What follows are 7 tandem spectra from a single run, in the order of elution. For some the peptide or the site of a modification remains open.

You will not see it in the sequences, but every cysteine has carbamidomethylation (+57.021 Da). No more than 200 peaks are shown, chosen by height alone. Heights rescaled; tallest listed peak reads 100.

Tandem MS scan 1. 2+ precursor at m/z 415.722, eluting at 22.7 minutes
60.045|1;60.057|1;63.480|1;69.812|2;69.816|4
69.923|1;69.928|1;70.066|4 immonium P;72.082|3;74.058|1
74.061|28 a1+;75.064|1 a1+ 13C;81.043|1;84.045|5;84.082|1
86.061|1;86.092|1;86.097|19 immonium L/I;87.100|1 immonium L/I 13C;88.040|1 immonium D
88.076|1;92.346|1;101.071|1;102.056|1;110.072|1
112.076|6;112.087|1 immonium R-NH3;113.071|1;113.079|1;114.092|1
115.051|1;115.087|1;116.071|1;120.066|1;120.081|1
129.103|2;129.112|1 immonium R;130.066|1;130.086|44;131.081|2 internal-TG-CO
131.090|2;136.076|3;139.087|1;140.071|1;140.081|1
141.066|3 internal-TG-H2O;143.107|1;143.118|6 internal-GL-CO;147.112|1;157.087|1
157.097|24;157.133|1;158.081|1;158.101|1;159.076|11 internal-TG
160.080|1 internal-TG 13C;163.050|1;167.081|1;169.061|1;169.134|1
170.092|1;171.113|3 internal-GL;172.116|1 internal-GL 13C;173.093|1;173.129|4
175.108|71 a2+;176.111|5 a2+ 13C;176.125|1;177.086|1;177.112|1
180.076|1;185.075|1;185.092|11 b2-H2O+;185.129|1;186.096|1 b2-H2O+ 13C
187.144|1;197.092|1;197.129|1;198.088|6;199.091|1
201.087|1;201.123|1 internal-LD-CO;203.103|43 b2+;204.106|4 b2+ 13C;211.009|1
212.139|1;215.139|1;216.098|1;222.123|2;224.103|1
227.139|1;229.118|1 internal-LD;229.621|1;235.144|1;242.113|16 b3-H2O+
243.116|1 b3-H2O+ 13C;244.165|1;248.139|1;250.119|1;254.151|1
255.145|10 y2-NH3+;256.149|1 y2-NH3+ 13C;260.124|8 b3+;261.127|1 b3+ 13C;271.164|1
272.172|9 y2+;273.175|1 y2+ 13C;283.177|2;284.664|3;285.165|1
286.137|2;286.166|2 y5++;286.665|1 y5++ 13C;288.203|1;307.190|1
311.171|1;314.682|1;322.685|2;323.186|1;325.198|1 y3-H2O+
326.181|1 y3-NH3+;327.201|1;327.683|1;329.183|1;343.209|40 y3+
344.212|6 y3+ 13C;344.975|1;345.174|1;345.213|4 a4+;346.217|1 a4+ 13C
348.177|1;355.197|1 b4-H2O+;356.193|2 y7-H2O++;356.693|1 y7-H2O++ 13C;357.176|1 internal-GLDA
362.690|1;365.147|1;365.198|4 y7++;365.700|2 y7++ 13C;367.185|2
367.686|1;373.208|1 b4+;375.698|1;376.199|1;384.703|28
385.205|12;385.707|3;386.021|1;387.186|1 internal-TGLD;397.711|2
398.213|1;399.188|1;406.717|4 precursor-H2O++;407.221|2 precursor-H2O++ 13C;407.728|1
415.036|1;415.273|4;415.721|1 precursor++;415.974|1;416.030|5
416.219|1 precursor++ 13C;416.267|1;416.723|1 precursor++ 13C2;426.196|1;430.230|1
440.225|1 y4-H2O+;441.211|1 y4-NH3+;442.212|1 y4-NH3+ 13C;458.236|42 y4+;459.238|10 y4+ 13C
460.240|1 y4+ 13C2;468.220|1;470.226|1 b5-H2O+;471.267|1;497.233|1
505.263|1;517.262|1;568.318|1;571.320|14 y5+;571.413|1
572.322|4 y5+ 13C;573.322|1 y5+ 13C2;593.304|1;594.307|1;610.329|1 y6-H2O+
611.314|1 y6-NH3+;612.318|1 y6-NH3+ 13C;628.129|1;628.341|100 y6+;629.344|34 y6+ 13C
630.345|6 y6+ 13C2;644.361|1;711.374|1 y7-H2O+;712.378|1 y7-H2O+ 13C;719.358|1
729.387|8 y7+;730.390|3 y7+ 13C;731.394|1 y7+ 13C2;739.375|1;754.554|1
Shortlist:
#1 TTGLDAPR	0.99
Modified residues: none; Theoretical neutral mass: 829.4294 Da; Explained intensity: 71%; From protein: Tenascin (TNC, P24821); Protein's organism: Homo sapiens; Specificity: one end was not made by the enzyme

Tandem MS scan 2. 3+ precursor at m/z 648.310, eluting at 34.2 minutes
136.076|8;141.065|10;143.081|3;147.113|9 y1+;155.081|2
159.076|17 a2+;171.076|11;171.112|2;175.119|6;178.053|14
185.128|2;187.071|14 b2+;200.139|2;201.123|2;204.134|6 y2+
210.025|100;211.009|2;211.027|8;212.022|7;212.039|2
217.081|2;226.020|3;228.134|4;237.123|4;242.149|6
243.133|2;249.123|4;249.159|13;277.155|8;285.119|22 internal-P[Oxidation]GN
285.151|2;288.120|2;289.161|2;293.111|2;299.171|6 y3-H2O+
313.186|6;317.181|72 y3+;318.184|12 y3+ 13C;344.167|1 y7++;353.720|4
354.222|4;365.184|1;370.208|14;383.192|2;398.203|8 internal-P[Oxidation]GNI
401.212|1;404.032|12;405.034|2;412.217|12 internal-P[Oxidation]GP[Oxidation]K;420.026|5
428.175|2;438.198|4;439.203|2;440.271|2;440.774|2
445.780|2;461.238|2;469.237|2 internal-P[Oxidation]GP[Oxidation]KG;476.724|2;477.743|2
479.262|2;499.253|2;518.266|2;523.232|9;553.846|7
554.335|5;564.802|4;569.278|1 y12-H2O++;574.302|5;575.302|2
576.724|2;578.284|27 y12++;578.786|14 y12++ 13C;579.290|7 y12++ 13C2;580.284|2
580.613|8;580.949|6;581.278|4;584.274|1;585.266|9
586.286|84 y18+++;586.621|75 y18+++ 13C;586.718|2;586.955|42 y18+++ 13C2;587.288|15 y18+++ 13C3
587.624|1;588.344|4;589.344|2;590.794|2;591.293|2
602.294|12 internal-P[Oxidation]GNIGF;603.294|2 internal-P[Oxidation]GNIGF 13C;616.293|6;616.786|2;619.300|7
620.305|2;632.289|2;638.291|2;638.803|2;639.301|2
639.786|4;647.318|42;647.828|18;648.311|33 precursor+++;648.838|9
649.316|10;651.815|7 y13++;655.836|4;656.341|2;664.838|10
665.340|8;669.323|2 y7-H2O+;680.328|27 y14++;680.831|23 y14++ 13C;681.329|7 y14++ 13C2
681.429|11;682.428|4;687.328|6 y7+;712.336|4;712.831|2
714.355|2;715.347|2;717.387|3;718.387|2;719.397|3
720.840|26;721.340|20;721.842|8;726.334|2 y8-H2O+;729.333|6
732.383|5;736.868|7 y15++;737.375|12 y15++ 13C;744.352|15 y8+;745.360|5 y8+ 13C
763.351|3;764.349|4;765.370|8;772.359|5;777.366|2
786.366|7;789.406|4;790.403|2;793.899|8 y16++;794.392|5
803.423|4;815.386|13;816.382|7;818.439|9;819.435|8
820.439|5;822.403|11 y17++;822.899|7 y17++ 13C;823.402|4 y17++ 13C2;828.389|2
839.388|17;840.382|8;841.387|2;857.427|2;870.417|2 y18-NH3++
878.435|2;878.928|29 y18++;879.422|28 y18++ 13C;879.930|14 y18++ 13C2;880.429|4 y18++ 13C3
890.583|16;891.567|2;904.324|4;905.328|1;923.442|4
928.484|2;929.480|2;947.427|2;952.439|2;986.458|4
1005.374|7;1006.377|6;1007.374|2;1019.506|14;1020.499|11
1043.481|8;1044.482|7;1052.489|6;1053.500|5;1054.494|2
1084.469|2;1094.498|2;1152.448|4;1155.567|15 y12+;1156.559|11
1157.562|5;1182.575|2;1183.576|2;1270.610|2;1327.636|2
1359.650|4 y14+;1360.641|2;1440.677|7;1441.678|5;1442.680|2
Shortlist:
#1 GEP[Oxidation]GNIGFP[Oxidation]GP[Oxidation]KGPTGDP[Oxidation]GK	0.75

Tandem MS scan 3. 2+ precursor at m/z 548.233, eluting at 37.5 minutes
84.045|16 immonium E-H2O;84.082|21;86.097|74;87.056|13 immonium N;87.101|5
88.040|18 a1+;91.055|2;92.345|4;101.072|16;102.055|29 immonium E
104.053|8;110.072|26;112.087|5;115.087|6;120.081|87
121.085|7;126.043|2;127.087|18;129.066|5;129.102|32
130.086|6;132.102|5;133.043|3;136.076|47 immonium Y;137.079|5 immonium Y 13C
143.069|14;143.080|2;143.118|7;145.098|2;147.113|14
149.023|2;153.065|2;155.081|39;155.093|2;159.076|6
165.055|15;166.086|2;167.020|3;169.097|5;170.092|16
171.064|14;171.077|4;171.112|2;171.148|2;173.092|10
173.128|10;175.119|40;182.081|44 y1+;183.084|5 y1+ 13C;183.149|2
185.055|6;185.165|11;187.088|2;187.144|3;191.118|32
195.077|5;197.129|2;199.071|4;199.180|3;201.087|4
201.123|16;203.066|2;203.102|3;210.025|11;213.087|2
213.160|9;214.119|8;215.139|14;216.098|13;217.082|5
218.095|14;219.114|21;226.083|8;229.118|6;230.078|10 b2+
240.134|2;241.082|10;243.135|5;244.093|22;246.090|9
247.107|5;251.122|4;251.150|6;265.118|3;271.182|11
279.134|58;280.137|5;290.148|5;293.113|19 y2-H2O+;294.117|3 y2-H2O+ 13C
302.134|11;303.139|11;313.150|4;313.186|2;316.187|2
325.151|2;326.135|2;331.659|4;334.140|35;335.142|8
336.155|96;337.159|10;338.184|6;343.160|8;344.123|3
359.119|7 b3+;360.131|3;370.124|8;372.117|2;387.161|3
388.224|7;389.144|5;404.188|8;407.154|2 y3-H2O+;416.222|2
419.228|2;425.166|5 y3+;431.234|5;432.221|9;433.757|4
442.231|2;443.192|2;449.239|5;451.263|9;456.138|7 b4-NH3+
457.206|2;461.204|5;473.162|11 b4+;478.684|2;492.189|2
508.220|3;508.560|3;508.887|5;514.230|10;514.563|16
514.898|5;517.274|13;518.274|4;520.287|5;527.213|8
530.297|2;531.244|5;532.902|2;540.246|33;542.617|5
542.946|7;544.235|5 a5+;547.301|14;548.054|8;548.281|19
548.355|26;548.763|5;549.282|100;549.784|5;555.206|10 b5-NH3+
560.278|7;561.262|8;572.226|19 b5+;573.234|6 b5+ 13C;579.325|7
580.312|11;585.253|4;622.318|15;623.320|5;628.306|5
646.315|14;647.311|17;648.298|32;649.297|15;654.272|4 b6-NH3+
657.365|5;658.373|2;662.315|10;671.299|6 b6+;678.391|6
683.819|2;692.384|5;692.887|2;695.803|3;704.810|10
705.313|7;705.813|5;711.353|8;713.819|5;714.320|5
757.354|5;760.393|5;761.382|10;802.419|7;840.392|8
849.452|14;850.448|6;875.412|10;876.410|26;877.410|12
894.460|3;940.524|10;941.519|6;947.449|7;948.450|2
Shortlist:
#1 DNENVVNEY	0.80

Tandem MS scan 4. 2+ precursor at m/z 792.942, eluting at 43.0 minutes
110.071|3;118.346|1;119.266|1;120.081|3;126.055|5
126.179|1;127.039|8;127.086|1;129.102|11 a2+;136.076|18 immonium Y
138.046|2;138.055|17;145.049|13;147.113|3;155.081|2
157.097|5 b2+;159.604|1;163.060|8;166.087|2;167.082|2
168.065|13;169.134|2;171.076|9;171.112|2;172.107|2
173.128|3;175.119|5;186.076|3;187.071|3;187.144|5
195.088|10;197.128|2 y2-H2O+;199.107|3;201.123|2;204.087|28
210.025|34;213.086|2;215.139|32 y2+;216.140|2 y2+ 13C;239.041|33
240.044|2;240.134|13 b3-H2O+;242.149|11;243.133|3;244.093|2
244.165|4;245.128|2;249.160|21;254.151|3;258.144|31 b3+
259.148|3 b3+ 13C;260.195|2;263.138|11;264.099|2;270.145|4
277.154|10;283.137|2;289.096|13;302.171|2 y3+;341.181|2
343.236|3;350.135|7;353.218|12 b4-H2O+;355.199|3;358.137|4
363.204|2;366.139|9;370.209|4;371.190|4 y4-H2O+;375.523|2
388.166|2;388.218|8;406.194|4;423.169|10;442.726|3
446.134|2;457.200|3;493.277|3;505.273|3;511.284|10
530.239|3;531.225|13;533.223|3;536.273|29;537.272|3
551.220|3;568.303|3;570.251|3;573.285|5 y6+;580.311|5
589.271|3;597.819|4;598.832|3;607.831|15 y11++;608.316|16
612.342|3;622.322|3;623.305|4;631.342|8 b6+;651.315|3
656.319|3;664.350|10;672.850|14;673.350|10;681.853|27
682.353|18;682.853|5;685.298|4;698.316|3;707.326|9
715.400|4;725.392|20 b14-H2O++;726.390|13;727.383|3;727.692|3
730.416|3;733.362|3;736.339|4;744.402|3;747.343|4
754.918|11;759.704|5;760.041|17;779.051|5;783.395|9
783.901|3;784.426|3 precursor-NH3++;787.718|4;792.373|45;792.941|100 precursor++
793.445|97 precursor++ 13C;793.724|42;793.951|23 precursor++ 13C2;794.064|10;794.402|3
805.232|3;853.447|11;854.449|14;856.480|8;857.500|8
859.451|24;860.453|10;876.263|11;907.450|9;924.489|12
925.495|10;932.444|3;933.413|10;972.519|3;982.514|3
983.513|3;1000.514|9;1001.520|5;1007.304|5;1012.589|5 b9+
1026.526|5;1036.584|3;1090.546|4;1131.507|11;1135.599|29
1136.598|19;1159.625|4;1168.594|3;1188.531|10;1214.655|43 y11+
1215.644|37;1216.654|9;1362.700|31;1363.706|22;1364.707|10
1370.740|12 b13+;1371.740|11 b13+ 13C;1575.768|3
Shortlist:
#1 GVTIPYRPKPSSSPV	0.99
Modified residues: none; Theoretical neutral mass: 1583.8671 Da; Explained intensity: 29%; From protein: Poly(rC)-binding protein 2 (PCBP2, Q15366); Protein's organism: Homo sapiens; Specificity: one end was not made by the enzyme

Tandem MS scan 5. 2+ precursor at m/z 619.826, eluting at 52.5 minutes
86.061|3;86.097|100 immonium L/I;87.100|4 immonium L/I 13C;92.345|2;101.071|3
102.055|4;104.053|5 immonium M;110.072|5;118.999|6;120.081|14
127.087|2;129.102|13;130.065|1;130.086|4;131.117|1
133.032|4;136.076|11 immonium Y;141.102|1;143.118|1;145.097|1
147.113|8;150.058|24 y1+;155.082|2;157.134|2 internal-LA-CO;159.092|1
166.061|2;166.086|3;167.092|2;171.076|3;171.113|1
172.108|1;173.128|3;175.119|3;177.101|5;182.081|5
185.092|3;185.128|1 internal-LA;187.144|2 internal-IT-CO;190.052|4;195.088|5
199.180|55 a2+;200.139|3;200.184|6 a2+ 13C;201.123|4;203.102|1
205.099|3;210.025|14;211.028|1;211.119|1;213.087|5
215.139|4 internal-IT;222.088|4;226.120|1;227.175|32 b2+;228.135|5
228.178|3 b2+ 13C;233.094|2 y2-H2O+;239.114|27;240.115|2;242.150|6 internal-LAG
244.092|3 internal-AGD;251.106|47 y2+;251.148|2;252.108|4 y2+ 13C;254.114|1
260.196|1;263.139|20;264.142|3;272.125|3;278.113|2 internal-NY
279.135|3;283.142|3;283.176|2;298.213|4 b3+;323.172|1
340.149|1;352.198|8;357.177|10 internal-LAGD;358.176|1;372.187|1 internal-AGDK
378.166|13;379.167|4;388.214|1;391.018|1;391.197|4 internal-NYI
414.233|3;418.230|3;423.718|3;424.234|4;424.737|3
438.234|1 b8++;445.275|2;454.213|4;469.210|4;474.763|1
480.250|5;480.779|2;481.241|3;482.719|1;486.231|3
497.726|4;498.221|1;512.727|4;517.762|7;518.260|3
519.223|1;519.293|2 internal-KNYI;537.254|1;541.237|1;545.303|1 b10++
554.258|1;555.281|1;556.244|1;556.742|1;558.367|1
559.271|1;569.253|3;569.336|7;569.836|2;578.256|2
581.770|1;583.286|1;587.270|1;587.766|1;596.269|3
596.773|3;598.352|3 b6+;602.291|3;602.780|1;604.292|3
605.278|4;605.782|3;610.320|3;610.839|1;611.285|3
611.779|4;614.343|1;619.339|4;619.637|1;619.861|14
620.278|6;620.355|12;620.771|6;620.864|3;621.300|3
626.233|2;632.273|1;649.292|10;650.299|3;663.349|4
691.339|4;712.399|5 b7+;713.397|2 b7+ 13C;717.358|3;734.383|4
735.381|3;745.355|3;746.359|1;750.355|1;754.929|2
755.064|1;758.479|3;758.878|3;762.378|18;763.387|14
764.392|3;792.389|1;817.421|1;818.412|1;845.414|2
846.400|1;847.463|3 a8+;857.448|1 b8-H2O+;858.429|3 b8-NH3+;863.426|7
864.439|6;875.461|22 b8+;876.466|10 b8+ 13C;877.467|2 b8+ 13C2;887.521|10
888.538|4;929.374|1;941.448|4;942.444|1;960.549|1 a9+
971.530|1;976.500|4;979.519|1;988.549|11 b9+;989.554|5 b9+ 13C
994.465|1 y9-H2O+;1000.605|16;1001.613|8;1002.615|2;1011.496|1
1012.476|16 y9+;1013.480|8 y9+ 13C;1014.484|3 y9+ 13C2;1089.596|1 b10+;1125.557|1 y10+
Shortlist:
#1 ILAGDKNYITM	0.99
Modified residues: none; Theoretical neutral mass: 1237.6377 Da; Explained intensity: 43%; From protein: Alpha-actinin-1 (ACTN1, P12814); Protein's organism: Homo sapiens; Specificity: one end was not made by the enzyme

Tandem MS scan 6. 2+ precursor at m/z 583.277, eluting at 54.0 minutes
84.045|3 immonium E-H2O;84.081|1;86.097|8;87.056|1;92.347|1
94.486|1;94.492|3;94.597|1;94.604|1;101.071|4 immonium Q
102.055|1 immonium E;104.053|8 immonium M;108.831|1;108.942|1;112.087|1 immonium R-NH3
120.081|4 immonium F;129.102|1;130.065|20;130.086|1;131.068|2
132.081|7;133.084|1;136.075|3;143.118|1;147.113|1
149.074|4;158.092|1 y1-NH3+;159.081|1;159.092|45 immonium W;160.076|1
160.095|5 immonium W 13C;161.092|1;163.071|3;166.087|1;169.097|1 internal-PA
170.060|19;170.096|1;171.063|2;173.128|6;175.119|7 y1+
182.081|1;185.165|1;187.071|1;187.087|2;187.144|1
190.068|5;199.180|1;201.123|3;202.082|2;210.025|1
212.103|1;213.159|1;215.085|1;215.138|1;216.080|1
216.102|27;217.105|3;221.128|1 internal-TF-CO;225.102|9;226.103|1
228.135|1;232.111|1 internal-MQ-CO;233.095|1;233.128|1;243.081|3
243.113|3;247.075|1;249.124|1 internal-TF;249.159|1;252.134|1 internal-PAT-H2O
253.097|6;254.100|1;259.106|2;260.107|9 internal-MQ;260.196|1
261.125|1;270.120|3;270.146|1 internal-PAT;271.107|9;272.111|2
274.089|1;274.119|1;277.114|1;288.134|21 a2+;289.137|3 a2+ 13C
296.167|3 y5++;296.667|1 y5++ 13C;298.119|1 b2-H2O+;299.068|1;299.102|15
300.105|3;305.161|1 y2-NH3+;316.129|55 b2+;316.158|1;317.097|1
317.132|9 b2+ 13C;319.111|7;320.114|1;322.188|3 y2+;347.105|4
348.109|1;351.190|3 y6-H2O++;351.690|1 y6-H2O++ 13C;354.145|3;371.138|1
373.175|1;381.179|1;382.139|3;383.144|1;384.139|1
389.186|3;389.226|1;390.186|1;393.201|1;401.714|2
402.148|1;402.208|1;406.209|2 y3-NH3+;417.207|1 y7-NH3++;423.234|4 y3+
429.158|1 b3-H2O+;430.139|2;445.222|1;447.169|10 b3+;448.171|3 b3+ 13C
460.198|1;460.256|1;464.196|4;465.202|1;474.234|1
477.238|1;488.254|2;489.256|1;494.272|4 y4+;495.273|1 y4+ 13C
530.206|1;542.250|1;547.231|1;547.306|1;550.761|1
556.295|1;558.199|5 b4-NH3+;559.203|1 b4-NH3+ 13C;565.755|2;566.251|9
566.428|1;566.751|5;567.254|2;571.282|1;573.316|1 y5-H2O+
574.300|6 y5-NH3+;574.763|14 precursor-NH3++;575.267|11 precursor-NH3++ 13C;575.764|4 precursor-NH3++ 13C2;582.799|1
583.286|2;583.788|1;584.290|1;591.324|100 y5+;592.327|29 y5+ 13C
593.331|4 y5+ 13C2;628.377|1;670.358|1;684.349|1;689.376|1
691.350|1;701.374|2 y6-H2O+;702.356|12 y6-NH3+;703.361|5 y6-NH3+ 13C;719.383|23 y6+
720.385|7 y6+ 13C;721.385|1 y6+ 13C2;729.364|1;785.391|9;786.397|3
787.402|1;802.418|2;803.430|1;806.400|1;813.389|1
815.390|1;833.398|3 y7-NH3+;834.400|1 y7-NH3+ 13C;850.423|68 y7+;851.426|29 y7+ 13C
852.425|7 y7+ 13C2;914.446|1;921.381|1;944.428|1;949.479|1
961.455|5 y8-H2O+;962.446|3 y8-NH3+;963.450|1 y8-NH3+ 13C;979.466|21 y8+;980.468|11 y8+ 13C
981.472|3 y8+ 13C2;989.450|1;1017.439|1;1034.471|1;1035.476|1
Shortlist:
#1 WEMQPATFR	0.99
Modified residues: none; Theoretical neutral mass: 1164.5386 Da; Explained intensity: 67%; From protein: Asporin (ASPN, Q9BXN1); Protein's organism: Homo sapiens; Specificity: one end was not made by the enzyme

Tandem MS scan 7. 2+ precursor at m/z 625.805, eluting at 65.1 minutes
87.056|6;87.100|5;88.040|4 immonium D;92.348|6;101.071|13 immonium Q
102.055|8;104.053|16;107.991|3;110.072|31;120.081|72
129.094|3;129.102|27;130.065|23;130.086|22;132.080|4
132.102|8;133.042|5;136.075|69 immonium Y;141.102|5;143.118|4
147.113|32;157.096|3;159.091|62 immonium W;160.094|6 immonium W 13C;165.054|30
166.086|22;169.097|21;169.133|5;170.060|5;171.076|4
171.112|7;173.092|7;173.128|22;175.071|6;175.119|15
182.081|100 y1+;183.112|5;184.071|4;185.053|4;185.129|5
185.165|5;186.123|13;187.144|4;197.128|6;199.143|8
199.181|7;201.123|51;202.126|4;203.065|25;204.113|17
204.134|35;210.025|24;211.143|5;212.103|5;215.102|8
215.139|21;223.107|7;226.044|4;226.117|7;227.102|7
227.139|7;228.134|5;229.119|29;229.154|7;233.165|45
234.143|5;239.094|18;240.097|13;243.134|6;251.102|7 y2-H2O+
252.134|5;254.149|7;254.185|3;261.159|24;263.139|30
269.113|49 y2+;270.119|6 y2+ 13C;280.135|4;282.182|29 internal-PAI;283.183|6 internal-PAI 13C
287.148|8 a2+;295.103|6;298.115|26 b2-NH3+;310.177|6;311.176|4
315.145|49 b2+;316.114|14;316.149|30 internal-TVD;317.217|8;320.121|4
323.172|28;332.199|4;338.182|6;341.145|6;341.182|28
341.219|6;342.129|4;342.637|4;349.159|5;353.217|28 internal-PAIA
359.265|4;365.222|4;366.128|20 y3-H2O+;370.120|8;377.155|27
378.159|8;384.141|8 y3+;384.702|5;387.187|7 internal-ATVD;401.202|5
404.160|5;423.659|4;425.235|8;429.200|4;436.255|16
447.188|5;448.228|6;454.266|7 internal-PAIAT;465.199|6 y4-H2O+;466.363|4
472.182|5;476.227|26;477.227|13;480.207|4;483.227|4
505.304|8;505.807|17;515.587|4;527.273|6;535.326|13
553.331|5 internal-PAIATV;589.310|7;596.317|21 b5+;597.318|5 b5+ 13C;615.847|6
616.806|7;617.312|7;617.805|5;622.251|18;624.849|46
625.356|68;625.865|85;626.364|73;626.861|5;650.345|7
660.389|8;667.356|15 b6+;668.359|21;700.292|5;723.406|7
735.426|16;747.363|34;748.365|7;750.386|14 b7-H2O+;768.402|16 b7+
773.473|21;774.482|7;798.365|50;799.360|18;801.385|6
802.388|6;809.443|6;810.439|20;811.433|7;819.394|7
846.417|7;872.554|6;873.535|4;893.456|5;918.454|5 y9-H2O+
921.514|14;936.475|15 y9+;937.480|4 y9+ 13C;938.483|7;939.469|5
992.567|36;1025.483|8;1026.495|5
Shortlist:
#1 WQPAIATVDSY	0.99
Modified residues: none; Theoretical neutral mass: 1249.5979 Da; Explained intensity: 25%; From protein: Tenascin (TNC, P24821); Protein's organism: Homo sapiens; Specificity: one end was not made by the enzyme

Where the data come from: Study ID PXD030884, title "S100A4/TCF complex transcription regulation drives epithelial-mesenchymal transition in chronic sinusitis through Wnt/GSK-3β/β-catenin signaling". The material is from Homo sapiens. Label-free proteomic comparison of nasal mucosal tissue from patients with chronic rhinosinusitis and matched non-CRS control subjects, to find differentially expressed proteins linked to epithelial-mesenchymal transition. Only one CRS patient run is present in this deposit. Experimental condition: material: nasal mucosa tissue; clinical group: chronic rhinosinusitis. Protease: trypsin. Data were collected with HCD fragmentation on Q Exactive HF.